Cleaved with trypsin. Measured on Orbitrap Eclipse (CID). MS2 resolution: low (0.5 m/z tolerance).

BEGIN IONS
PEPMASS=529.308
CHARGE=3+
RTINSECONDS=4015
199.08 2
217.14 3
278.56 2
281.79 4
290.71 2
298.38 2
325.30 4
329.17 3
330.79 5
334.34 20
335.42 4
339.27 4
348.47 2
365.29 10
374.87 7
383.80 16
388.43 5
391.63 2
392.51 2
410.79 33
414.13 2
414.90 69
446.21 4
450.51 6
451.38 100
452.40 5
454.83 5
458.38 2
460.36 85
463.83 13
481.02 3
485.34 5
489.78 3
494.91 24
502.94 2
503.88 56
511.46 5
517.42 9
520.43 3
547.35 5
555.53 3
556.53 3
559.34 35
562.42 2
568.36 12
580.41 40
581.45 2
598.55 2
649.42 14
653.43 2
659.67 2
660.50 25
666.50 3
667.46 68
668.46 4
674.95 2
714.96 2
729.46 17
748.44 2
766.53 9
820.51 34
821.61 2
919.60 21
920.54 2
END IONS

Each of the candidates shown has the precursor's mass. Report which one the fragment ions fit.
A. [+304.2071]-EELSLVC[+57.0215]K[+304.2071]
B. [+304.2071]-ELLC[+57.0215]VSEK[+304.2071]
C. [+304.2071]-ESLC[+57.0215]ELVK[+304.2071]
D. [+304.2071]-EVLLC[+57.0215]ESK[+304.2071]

Selected: B, [+304.2071]-ELLC[+57.0215]VSEK[+304.2071].

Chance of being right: 99%
Fragment matches: 451.38 [y1], 580.41 [y2], 290.71 [y2^2], 667.46 [y3], 334.34 [y3^2], 766.53 [y4], 383.80 [y4^2], 463.83 [y5^2], 520.43 [y6^2], 547.35 [b2], 660.50 [b3], 820.51 [b4], 410.79 [b4^2], 919.60 [b5], 460.36 [b5^2], 503.88 [b6^2], 562.42 [y2-18], 649.42 [y3-18], 494.91 [b6-18^2], 559.34 [b7-18^2], 452.40 [y1 isotope], 581.45 [y2 isotope], 668.46 [y3 isotope], 821.61 [b4 isotope], 920.54 [b5 isotope]